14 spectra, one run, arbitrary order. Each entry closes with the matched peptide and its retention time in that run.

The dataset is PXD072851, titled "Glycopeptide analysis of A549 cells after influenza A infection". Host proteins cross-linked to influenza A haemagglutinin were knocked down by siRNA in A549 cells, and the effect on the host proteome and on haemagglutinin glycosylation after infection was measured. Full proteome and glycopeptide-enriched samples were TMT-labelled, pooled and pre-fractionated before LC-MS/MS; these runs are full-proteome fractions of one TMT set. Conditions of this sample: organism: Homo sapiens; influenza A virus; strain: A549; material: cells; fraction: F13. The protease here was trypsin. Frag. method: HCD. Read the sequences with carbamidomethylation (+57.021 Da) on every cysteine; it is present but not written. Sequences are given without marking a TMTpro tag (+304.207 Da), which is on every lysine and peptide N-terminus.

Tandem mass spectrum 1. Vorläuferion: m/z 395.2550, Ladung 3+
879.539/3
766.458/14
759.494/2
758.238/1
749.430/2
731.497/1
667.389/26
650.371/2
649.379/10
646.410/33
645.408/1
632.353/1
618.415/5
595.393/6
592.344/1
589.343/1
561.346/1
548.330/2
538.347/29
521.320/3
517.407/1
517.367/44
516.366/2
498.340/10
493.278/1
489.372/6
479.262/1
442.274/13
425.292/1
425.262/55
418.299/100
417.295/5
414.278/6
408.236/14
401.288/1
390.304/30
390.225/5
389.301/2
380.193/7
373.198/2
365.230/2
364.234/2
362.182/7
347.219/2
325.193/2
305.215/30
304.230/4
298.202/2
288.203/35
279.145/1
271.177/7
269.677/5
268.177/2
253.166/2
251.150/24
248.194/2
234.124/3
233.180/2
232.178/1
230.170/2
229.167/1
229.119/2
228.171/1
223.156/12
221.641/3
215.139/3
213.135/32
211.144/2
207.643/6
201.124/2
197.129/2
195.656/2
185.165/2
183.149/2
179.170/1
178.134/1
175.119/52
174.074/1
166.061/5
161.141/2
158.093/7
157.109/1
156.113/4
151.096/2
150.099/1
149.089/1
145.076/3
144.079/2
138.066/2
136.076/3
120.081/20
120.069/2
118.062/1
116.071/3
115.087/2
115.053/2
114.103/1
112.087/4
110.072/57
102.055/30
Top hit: LVEIHLR
Certainty: 99%
Peak identities: 175.119 y1; 288.203 y2; 425.262 y3; 213.135 y3++; 538.347 y4; 269.677 y4++; 667.389 y5; 766.458 y6; 418.299 b1; 517.367 b2; 646.410 b3; 759.494 b4; 157.109 y1-H2O; 158.093 y1-NH3; 271.177 y2-NH3; 408.236 y3-NH3; 521.320 y4-NH3; 649.379 y5-H2O; 325.193 y5-H2O++; 749.430 y6-NH3; 390.304 a1; 489.372 a2; 618.415 a3; 731.497 a4; 201.124 int(VE-CO); 223.156 int(IH-CO); 229.119 int(VE); 251.150 int(IH); 362.182 int(EIH-H2O); 364.234 int(IHL); 380.193 int(EIH); 479.262 int(VEIH); 493.278 int(EIHL); 102.055 immonium E; 110.072 immonium H; 112.087 immonium R-NH3; 305.215 cleaved tag
Retention time: 63.0 min

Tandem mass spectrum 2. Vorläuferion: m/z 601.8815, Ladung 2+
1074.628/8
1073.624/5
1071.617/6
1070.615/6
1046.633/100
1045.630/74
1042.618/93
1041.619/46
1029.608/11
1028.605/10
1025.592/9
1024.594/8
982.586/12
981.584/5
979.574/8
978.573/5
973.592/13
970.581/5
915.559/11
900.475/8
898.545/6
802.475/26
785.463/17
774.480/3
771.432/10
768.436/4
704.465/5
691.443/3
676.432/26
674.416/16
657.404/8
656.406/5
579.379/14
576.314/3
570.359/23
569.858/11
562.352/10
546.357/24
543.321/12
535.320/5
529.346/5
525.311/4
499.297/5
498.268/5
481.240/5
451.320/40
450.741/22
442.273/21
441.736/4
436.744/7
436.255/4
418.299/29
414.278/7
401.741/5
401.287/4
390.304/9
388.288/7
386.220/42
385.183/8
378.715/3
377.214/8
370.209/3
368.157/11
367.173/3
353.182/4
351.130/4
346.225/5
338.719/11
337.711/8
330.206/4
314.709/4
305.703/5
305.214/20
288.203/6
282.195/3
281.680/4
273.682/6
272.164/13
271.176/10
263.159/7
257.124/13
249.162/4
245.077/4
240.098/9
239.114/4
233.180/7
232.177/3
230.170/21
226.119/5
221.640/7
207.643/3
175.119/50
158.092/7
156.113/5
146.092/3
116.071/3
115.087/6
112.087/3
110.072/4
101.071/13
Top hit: IQQQIIR
Certainty: 90%
Runners-up: LQQQIIR (10%)
Peak identities under the best match: 175.119 y1; 288.203 y2; 401.287 y3; 529.346 y4; 657.404 y5; 785.463 y6; 418.299 b1; 546.357 b2; 674.416 b3; 802.475 b4; 915.559 b5; 158.092 y1-NH3; 271.176 y2-NH3; 768.436 y6-NH3; 656.406 b3-H2O; 390.304 a1; 774.480 a4; 101.071 immonium Q; 112.087 immonium R-NH3; 305.214 cleaved tag
Retention time: 46.3 min

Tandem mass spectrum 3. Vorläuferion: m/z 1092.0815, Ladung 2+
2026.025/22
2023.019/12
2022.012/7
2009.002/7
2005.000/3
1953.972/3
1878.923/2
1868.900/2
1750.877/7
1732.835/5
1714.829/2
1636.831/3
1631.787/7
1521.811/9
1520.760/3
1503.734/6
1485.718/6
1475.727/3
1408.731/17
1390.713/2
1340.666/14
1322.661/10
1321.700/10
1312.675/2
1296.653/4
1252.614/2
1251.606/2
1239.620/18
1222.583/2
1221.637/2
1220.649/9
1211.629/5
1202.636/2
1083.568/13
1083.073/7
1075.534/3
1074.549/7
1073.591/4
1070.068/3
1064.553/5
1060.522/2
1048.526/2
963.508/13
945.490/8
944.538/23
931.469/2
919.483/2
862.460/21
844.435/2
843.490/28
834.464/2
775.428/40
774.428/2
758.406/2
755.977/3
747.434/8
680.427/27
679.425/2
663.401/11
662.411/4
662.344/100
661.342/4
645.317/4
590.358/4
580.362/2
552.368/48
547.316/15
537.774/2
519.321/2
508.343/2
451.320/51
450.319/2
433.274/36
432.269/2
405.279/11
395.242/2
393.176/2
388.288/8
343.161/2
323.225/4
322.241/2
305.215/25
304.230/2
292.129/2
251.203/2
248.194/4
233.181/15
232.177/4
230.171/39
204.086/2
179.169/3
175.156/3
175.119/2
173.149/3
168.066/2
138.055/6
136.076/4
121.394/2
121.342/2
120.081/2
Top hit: QNDISTEFTYQTK
Certainty: 99%
Peak identities: 451.320 y1; 552.368 y2; 680.427 y3; 843.490 y4; 944.538 y5; 1220.649 y7; 1321.700 y8; 1408.731 y9; 1521.811 y10; 1636.831 y11; 1750.877 y12; 433.274 b1; 547.316 b2; 662.344 b3; 775.428 b4; 862.460 b5; 963.508 b6; 1239.620 b8; 1340.666 b9; 1503.734 b10; 1631.787 b11; 1732.835 b12; 662.411 y3-H2O; 663.401 y3-NH3; 1073.591 y6-H2O; 1202.636 y7-H2O; 1390.713 y9-H2O; 645.317 b3-NH3; 758.406 b4-NH3; 945.490 b6-H2O; 1074.549 b7-H2O; 1222.583 b8-NH3; 1322.661 b9-H2O; 1485.718 b10-H2O; 1714.829 b12-H2O; 405.279 a1; 519.321 a2; 747.434 a4; 834.464 a5; 1211.629 a8; 1312.675 a9; 1475.727 a10; 1083.073 p-H2O++; 1083.568 p-NH3++; 292.129 int(YQ); 343.161 int(NDI); 393.176 int(TYQ); 120.081 immonium F; 136.076 immonium Y; 305.215 cleaved tag
Retention time: 64.0 min

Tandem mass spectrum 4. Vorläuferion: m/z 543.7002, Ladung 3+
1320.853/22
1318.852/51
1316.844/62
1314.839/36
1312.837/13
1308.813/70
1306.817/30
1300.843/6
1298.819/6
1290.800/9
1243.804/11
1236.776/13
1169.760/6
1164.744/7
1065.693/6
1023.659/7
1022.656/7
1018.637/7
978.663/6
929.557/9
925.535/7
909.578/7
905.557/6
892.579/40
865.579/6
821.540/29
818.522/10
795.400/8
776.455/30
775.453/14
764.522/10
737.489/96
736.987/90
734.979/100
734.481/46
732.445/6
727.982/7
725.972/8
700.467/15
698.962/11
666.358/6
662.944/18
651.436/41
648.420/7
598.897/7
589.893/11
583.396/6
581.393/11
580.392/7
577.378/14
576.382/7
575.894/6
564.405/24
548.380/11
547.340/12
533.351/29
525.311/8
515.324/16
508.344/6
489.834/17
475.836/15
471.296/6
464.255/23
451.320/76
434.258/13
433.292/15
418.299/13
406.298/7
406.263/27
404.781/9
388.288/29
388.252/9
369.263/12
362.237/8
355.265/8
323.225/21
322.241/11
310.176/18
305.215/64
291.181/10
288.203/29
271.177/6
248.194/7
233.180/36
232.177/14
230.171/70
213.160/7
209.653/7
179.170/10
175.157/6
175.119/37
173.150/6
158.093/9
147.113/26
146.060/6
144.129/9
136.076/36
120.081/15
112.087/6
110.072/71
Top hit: KAGLSLK
Certainty: 99%
Peak identities: 451.320 y1; 564.405 y2; 651.436 y3; 764.522 y4; 821.540 y5; 892.579 y6; 369.263 b1++; 404.781 b2++; 865.579 b3; 433.292 b3++; 978.663 b4; 489.834 b4++; 1065.693 b5; 533.351 b5++; 589.893 b6++; 305.215 cleaved tag
Retention time: 53.1 min

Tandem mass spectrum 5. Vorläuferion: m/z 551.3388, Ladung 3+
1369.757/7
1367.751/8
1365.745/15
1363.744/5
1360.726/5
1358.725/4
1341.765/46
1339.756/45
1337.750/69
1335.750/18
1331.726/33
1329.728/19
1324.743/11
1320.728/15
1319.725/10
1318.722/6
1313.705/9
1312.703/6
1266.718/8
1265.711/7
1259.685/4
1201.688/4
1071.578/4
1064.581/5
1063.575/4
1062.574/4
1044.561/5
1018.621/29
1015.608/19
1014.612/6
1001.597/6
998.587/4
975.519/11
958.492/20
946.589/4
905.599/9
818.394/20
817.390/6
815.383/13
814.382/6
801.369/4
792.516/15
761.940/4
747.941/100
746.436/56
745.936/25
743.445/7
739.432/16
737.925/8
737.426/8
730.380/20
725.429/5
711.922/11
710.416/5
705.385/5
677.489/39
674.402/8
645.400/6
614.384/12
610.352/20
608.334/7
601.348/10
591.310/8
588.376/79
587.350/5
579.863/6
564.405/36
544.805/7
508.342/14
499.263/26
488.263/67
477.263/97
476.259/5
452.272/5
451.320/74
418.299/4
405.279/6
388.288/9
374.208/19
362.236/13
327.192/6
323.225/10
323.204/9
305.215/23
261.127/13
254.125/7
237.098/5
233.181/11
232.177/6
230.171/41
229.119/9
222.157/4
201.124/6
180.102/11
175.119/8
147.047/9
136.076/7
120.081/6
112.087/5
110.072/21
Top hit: GDNRLDLLK
Certainty: 99%
Peak identities: 451.320 y1; 564.405 y2; 677.489 y3; 792.516 y4; 905.599 y5; 588.376 y7++; 362.236 b1; 477.263 b2; 591.310 b3; 374.208 b4++; 975.519 b6; 488.263 b6++; 544.805 b7++; 1201.688 b8; 601.348 b8++; 579.863 y7-NH3++; 730.380 b4-NH3; 958.492 b6-NH3; 1071.578 b7-NH3; 499.263 int(DNRL); 112.087 immonium R-NH3; 305.215 cleaved tag
Retention time: 61.1 min

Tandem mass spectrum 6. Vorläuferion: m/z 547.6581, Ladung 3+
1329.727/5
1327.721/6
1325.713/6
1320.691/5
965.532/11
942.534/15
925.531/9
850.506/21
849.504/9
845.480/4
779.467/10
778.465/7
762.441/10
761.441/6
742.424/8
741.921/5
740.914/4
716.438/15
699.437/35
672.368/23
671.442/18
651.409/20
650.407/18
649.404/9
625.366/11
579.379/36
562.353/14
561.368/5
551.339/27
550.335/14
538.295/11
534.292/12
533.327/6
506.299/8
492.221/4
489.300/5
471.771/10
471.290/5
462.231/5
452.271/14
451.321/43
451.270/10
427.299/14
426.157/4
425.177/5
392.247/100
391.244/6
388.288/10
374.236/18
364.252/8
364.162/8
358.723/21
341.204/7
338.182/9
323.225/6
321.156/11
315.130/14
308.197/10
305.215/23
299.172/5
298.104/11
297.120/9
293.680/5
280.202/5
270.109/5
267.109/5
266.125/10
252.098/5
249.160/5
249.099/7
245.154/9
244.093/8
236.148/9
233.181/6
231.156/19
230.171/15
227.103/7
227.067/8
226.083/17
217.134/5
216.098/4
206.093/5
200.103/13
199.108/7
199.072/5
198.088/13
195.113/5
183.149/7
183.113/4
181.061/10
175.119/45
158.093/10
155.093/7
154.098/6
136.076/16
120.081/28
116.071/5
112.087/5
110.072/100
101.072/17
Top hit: SPPLPEHQK
Certainty: 99%
Peak identities: 451.321 y1; 579.379 y2; 716.438 y3; 358.723 y3++; 845.480 y4; 942.534 y5; 471.771 y5++; 625.366 y8++; 392.247 b1; 489.300 b2; 699.437 b4; 925.531 b6; 561.368 y2-H2O; 562.353 y2-NH3; 471.290 b2-H2O; 364.252 a1; 671.442 a4; 308.197 int(PPL); 364.162 int(PEH); 492.221 int(PEHQ); 534.292 int(PPLPE); 101.072 immonium Q; 110.072 immonium H; 305.215 cleaved tag
Retention time: 29.0 min

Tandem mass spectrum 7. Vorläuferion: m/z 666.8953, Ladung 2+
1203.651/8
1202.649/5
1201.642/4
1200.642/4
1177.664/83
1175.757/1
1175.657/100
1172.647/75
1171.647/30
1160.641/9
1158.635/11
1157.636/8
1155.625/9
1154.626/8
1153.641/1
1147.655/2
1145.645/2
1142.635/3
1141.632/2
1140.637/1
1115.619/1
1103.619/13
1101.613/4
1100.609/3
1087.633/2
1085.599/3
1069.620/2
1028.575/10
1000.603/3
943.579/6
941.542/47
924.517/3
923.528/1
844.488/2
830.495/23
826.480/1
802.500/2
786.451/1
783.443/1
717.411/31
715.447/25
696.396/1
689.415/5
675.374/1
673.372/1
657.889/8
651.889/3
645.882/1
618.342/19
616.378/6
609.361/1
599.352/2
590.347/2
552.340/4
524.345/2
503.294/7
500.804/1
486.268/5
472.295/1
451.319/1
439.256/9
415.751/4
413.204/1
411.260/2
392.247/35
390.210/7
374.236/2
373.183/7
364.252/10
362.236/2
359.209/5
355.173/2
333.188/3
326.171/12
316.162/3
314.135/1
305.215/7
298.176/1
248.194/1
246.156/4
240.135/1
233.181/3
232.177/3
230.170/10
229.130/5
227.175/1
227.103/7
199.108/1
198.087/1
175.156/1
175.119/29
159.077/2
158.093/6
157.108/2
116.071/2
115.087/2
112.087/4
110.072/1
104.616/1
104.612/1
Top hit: SPEVLLGSAR
Certainty: 99%
Peak identities: 175.119 y1; 246.156 y2; 333.188 y3; 390.210 y4; 503.294 y5; 616.378 y6; 715.447 y7; 844.488 y8; 941.542 y9; 392.247 b1; 618.342 b3; 717.411 b4; 830.495 b5; 943.579 b6; 1000.603 b7; 1087.633 b8; 157.108 y1-H2O; 158.093 y1-NH3; 229.130 y2-NH3; 316.162 y3-NH3; 373.183 y4-NH3; 486.268 y5-NH3; 599.352 y6-NH3; 826.480 y8-H2O; 923.528 y9-H2O; 924.517 y9-NH3; 1069.620 b8-H2O; 364.252 a1; 590.347 a3; 689.415 a4; 802.500 a5; 657.889 p-H2O++; 326.171 int(PEV); 439.256 int(PEVL); 552.340 int(PEVLL); 609.361 int(PEVLLG); 112.087 immonium R-NH3; 305.215 cleaved tag
Retention time: 61.4 min

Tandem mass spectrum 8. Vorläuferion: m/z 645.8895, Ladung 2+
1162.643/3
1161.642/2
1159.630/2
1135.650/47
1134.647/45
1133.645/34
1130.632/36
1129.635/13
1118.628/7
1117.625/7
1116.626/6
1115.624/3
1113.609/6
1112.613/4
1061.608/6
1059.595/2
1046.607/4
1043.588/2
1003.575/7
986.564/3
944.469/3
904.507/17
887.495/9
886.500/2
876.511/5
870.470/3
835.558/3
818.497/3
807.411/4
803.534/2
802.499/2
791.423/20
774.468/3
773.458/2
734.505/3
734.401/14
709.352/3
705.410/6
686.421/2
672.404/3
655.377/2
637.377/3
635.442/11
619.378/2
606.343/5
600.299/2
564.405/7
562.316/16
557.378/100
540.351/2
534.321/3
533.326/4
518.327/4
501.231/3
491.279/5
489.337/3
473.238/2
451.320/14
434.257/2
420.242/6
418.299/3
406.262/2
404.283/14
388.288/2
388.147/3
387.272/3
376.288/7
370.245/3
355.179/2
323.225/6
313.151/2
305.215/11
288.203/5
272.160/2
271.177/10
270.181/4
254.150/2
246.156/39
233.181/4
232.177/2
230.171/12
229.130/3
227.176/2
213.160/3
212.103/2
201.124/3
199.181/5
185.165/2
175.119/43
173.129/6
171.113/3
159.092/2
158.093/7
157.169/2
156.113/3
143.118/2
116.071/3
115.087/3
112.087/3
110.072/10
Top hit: VNTDGLVLR
Certainty: 99%
Peak identities: 175.119 y1; 288.203 y2; 387.272 y3; 557.378 y5; 672.404 y6; 773.458 y7; 887.495 y8; 404.283 b1; 518.327 b2; 619.378 b3; 734.401 b4; 791.423 b5; 904.507 b6; 1003.575 b7; 158.093 y1-NH3; 271.177 y2-NH3; 370.245 y3-NH3; 540.351 y5-NH3; 655.377 y6-NH3; 870.470 y8-NH3; 886.500 b6-H2O; 376.288 a1; 876.511 a6; 637.377 p-NH3++; 270.181 int(GLV); 388.147 int(NTDG); 112.087 immonium R-NH3; 305.215 cleaved tag
Retention time: 61.6 min

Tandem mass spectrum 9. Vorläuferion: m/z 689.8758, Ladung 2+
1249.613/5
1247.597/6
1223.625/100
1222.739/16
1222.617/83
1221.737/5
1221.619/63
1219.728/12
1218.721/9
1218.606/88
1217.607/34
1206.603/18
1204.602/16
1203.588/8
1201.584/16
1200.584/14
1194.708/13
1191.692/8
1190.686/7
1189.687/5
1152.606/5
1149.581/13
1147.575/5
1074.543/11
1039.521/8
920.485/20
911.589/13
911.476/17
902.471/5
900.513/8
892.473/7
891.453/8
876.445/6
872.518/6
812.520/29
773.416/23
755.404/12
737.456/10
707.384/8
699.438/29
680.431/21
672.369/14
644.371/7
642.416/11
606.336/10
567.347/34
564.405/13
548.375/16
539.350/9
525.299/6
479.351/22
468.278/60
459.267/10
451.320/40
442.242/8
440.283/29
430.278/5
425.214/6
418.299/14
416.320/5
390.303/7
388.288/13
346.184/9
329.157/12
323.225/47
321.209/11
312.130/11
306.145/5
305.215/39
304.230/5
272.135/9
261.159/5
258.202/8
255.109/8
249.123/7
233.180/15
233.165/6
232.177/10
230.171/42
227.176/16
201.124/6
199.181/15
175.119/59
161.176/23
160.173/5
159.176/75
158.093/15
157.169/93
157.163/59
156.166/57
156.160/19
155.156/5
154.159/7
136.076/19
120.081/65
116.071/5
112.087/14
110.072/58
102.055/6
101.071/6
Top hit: YGFTFLGNR
Certainty: 99%
Peak identities: 175.119 y1; 346.184 y3; 459.267 y4; 606.336 y5; 707.384 y6; 911.476 y8; 468.278 b1; 525.299 b2; 672.369 b3; 773.416 b4; 920.485 b5; 158.093 y1-NH3; 272.135 y2-NH3; 329.157 y3-NH3; 442.242 y4-NH3; 755.404 b4-H2O; 902.471 b5-H2O; 440.283 a1; 644.371 a3; 306.145 int(GFT); 112.087 immonium R-NH3; 120.081 immonium F; 136.076 immonium Y; 305.215 cleaved tag
Retention time: 85.5 min

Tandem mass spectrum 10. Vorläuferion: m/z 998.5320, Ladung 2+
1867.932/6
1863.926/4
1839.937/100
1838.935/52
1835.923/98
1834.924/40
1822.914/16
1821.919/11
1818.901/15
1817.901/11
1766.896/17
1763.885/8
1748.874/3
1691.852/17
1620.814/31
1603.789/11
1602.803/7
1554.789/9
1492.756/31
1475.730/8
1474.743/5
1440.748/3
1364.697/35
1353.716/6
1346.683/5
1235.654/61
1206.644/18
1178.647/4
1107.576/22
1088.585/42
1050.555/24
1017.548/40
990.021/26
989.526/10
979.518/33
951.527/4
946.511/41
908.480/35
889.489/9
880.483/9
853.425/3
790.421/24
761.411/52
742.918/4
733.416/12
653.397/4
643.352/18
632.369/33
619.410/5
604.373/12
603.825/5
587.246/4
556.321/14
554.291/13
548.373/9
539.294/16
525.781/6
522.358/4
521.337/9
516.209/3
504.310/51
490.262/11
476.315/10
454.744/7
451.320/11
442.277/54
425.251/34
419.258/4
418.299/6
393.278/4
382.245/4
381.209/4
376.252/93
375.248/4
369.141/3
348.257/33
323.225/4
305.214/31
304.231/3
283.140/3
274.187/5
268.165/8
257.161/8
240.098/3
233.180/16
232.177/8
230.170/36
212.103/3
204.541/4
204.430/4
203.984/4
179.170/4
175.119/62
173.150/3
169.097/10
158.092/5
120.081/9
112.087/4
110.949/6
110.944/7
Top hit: AQQEFAAGVFSNPAVR
Certainty: 99%
Peak identities: 175.119 y1; 274.187 y2; 442.277 y4; 556.321 y5; 643.352 y6; 790.421 y7; 889.489 y8; 946.511 y9; 1017.548 y10; 1088.585 y11; 1235.654 y12; 1364.697 y13; 1492.756 y14; 1620.814 y15; 376.252 b1; 504.310 b2; 632.369 b3; 761.411 b4; 908.480 b5; 979.518 b6; 1050.555 b7; 1107.576 b8; 1206.644 b9; 1353.716 b10; 1440.748 b11; 1554.789 b12; 158.092 y1-NH3; 257.161 y2-NH3; 425.251 y4-NH3; 539.294 y5-NH3; 1346.683 y13-H2O; 1474.743 y14-H2O; 1475.730 y14-NH3; 1602.803 y15-H2O; 1603.789 y15-NH3; 348.257 a1; 476.315 a2; 604.373 a3; 733.416 a4; 880.483 a5; 951.527 a6; 1178.647 a9; 989.526 p-H2O++; 990.021 p-NH3++; 169.097 int(PA); 212.103 int(NP); 268.165 int(PAV); 283.140 int(NPA); 112.087 immonium R-NH3; 120.081 immonium F; 305.214 cleaved tag
Retention time: 76.4 min

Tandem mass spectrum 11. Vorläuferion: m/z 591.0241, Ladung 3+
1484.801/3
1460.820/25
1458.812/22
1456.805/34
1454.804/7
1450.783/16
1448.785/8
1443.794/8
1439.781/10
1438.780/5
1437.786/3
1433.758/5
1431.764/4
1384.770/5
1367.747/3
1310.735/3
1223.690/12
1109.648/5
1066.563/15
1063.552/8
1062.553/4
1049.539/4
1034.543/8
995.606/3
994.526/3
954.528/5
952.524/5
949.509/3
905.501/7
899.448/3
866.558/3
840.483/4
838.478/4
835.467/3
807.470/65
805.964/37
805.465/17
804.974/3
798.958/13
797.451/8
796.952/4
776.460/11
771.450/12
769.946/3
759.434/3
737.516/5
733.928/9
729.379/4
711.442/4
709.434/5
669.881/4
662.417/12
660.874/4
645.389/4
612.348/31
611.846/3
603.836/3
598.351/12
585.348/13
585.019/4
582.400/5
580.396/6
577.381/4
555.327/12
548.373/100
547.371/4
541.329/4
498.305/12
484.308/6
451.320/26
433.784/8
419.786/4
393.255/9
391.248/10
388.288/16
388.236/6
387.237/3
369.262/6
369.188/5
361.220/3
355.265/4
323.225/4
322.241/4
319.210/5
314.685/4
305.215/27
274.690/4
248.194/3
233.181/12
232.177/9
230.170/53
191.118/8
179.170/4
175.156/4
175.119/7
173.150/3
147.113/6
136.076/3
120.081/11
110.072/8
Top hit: KEENNPK
Certainty: 99%
Peak identities: 451.320 y1; 548.373 y2; 274.690 y2++; 662.417 y3; 776.460 y4; 905.501 y5; 1034.543 y6; 737.516 b1; 369.262 b1++; 866.558 b2; 433.784 b2++; 995.606 b3; 498.305 b3++; 1109.648 b4; 555.327 b4++; 1223.690 b5; 612.348 b5++; 660.874 b6++; 645.389 y3-NH3; 759.434 y4-NH3; 603.836 b5-NH3++; 585.019 p-H2O+++; 585.348 p-NH3+++; 305.215 cleaved tag
Retention time: 20.7 min

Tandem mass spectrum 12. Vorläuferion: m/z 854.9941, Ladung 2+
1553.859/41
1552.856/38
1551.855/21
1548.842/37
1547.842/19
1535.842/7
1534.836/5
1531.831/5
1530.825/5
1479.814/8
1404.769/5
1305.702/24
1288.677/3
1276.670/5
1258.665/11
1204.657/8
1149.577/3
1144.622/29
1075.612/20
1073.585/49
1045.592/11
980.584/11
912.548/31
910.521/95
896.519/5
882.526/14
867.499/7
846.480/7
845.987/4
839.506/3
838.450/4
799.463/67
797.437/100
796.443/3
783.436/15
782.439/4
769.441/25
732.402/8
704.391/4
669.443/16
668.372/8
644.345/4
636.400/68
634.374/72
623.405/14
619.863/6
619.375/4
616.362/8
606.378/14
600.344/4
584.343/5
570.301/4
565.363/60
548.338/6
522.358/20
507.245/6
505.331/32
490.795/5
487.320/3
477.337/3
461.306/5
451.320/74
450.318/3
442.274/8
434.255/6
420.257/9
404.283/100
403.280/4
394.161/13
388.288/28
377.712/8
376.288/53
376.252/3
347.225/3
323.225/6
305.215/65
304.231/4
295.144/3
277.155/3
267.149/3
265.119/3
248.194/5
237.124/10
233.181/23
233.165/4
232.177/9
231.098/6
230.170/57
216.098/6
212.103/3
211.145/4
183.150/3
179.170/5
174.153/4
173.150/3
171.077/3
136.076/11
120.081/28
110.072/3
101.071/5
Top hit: VTEYLYANK
Certainty: 99%
Peak identities: 451.320 y1; 565.363 y2; 636.400 y3; 799.463 y4; 912.548 y5; 1075.612 y6; 1204.657 y7; 1305.702 y8; 404.283 b1; 505.331 b2; 634.374 b3; 797.437 b4; 910.521 b5; 1073.585 b6; 1144.622 b7; 1258.665 b8; 548.338 y2-NH3; 619.375 y3-NH3; 782.439 y4-NH3; 1288.677 y8-NH3; 644.345 y8-H2O++; 487.320 b2-H2O; 616.362 b3-H2O; 376.288 a1; 477.337 a2; 606.378 a3; 769.441 a4; 882.526 a5; 1045.592 a6; 845.987 p-H2O++; 846.480 p-NH3++; 231.098 int(TE); 277.155 int(YL); 394.161 int(TEY); 507.245 int(TEYL); 136.076 immonium Y; 305.215 cleaved tag
Retention time: 72.6 min

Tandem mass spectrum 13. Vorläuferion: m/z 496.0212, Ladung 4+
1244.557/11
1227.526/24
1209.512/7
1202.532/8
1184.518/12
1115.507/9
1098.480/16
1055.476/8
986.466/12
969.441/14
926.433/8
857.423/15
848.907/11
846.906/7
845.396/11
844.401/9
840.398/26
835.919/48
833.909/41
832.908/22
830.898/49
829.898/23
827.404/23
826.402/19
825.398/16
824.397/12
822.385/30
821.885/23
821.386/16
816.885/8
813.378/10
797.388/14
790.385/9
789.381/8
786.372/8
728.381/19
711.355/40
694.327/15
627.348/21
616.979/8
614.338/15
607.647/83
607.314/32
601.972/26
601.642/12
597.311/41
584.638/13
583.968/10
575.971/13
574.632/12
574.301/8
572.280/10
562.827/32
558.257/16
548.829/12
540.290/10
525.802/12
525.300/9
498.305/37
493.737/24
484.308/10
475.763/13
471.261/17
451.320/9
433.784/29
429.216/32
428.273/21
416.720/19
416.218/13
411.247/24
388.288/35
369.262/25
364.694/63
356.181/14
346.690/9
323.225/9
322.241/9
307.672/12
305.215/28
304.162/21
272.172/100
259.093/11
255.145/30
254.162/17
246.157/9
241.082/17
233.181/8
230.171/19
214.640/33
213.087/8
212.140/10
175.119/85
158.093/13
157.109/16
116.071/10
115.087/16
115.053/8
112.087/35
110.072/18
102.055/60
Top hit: KEEEENGERPR
Certainty: 99%
Peak identities: 175.119 y1; 272.172 y2; 428.273 y3; 214.640 y3++; 614.338 y5; 307.672 y5++; 728.381 y6; 364.694 y6++; 857.423 y7; 429.216 y7++; 986.466 y8; 493.737 y8++; 1115.507 y9; 558.257 y9++; 1244.557 y10; 369.262 b1++; 433.784 b2++; 498.305 b3++; 562.827 b4++; 627.348 b5++; 157.109 y1-H2O; 158.093 y1-NH3; 254.162 y2-H2O; 255.145 y2-NH3; 411.247 y3-NH3; 540.290 y4-NH3; 597.311 y5-NH3; 711.355 y6-NH3; 356.181 y6-NH3++; 840.398 y7-NH3; 969.441 y8-NH3; 1098.480 y9-NH3; 1227.526 y10-NH3; 241.082 int(EE-H2O); 259.093 int(EE); 102.055 immonium E; 112.087 immonium R-NH3; 305.215 cleaved tag
Retention time: 16.0 min

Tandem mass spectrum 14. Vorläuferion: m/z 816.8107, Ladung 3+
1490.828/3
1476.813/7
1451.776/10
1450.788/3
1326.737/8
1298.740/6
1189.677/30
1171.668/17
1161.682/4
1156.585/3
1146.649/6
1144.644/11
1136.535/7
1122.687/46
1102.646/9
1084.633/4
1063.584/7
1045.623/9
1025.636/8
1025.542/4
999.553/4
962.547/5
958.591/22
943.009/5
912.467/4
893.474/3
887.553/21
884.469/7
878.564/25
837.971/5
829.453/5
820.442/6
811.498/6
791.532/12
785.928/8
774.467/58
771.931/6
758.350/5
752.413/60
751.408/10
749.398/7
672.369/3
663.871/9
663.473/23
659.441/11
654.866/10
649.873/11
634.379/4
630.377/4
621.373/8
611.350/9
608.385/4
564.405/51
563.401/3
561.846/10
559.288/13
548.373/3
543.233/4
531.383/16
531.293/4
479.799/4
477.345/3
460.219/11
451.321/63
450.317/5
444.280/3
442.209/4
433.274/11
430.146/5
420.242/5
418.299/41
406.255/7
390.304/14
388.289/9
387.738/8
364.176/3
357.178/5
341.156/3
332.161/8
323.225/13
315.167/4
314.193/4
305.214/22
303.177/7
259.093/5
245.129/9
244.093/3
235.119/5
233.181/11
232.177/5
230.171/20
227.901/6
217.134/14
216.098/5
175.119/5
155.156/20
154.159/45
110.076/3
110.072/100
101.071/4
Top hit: ILQDIASGSHPFSQVLK
Certainty: 99%
Peak identities: 451.321 y1; 564.405 y2; 663.473 y3; 791.532 y4; 878.564 y5; 1025.636 y6; 1122.687 y7; 561.846 y7++; 630.377 y8++; 1490.828 y11; 418.299 b1; 531.383 b2; 659.441 b3; 774.467 b4; 887.553 b5; 958.591 b6; 1045.623 b7; 1102.646 b8; 1189.677 b9; 1326.737 b10; 663.871 b10++; 785.928 b12++; 829.453 b13++; 893.474 b14++; 943.009 b15++; 999.553 b16++; 621.373 y8-H2O++; 1084.633 b8-H2O; 1171.668 b9-H2O; 654.866 b10-H2O++; 820.442 b13-H2O++; 884.469 b14-H2O++; 390.304 a1; 1161.682 a9; 1298.740 a10; 216.098 int(SQ); 217.134 int(PF-CO); 235.119 int(HP); 244.093 int(QD); 245.129 int(PF); 315.167 int(SQV); 332.161 int(PFS); 357.178 int(LQD); 460.219 int(PFSQ); 559.288 int(PFSQV); 672.369 int(PFSQVL); 101.071 immonium Q; 110.072 immonium H; 305.214 cleaved tag
Retention time: 110.6 min